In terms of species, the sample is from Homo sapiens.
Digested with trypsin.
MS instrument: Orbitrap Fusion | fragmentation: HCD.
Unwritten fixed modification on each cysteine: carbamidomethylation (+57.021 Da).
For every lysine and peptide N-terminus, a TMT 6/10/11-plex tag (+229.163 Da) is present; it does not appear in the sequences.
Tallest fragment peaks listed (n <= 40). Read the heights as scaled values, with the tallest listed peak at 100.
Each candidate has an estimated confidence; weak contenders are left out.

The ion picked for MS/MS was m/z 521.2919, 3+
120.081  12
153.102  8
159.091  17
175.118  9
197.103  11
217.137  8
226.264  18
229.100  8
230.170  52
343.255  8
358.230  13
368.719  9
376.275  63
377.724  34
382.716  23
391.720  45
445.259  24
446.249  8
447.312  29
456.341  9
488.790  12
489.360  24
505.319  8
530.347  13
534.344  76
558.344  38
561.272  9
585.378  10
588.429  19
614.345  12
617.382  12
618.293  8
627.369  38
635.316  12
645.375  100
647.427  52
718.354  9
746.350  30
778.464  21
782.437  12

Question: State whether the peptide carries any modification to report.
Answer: None.

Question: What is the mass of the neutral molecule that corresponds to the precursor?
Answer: Neutral mass = 3 × (m/z − 1.00728) = 1560.854 Da.

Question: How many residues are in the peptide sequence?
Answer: 10 amino acid residues.

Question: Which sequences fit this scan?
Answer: SEDGQPMVLK
Match confidence: near certain, 99%

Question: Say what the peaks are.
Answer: tag ion (230.17) | y1 (376.28) | b2 (446.25) | y2 (489.36) | b3 (561.27) | y3 (588.43) | b4 (618.29) | a5 (718.35) | b5 (746.35)

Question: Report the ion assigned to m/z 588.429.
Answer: The ion y3 accounts for m/z 588.429: the last 3 residues (VLK), charge 1+.

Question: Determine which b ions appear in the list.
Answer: b2, b3, b4 and b5.

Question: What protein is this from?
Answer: Lysine-specific demethylase 3B (KDM3B, Q7LBC6), residues 1475 to 1484.

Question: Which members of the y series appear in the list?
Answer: y1, y2 and y3.